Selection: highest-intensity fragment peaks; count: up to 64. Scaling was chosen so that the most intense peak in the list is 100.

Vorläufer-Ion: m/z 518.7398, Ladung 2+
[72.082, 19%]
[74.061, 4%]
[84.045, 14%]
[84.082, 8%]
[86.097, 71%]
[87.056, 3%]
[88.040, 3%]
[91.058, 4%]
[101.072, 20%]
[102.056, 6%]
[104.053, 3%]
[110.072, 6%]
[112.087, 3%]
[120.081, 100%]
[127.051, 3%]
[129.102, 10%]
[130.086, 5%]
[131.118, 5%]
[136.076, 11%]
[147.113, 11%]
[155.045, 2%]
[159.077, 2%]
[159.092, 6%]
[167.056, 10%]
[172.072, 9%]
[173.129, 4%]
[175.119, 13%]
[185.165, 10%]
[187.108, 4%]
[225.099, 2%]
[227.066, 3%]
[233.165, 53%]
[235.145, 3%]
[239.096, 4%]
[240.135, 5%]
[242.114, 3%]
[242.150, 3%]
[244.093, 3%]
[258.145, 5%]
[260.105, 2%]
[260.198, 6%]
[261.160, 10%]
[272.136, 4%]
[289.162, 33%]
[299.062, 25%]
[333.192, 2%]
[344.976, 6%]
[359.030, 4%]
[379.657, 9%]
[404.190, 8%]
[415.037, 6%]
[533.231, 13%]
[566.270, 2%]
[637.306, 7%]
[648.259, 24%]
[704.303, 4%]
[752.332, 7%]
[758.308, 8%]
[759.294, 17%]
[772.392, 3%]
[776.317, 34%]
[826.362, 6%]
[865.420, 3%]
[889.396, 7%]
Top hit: FLQDEDNR
Match confidence: 0.99
Elemental formula: C43H65N13O17; Precursor error: +2.8 ppm; Bonds covered: 7 of 7; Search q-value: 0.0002; Precursor neutral mass: 1035.465 Da; Residues whose order the peaks leave open: none
Fragment assignments:
[72.082, 19%] = ?
[74.061, 4%] = ?
[84.045, 14%] = Imm-E-H2O
[84.082, 8%] = ?
[86.097, 71%] = Imm-L/I
[87.056, 3%] = Imm-N
[88.040, 3%] = Imm-D
[91.058, 4%] = ?
[101.072, 20%] = Imm-Q
[102.056, 6%] = Imm-E
[104.053, 3%] = ?
[110.072, 6%] = ?
[112.087, 3%] = Imm-R-NH3
[120.081, 100%] = Imm-F
[127.051, 3%] = ?
[129.102, 10%] = ?
[130.086, 5%] = ?
[131.118, 5%] = ?
[136.076, 11%] = ?
[147.113, 11%] = ?
[155.045, 2%] = ?
[159.077, 2%] = ?
[159.092, 6%] = ?
[167.056, 10%] = ?
[172.072, 9%] = ?
[173.129, 4%] = ?
[175.119, 13%] = y1
[185.165, 10%] = ?
[187.108, 4%] = ?
[225.099, 2%] = ?
[227.066, 3%] = ?
[233.165, 53%] = a2
[235.145, 3%] = ?
[239.096, 4%] = ?
[240.135, 5%] = ?
[242.114, 3%] = ?
[242.150, 3%] = int LQ
[244.093, 3%] = int QD
[258.145, 5%] = ?
[260.105, 2%] = ?
[260.198, 6%] = ?
[261.160, 10%] = b2
[272.136, 4%] = y2-NH3
[289.162, 33%] = y2
[299.062, 25%] = ?
[333.192, 2%] = ?
[344.976, 6%] = ?
[359.030, 4%] = ?
[379.657, 9%] = y6-H2O 2+
[404.190, 8%] = y3
[415.037, 6%] = ?
[533.231, 13%] = y4
[566.270, 2%] = ?
[637.306, 7%] = ?
[648.259, 24%] = y5
[704.303, 4%] = ?
[752.332, 7%] = ?
[758.308, 8%] = y6-H2O
[759.294, 17%] = y6-NH3
[772.392, 3%] = ?
[776.317, 34%] = y6
[826.362, 6%] = ?
[865.420, 3%] = ?
[889.396, 7%] = y7

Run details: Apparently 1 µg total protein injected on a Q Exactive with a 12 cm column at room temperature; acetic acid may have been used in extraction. Digestion was done with trypsin. Fragmentation used: HCD.